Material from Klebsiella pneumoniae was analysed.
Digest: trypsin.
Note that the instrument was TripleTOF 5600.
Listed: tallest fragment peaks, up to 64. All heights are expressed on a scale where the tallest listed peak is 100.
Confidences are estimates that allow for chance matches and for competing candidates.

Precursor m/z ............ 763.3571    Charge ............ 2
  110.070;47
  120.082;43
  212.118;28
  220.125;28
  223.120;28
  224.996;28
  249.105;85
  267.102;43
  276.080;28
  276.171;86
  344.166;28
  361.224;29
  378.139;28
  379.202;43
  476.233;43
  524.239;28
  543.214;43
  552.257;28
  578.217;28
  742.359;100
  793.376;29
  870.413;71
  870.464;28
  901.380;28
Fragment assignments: {"y2 +TR": 276.17, "y6": 742.36, "y7 +Q": 870.41, "b4": 543.21, "b9-18(2+)": 552.26, "imm(H)": 110.07, "imm(F)": 120.08}
ID: FEEHLQHEAETR (90%)
Chemical formula: C65H96N20O23
Monoisotopic mass: 1524.6957 Da
Bond coverage: 4 of 11
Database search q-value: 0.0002
Source protein: Universal stress protein G (uspG, A0A0V9IU63)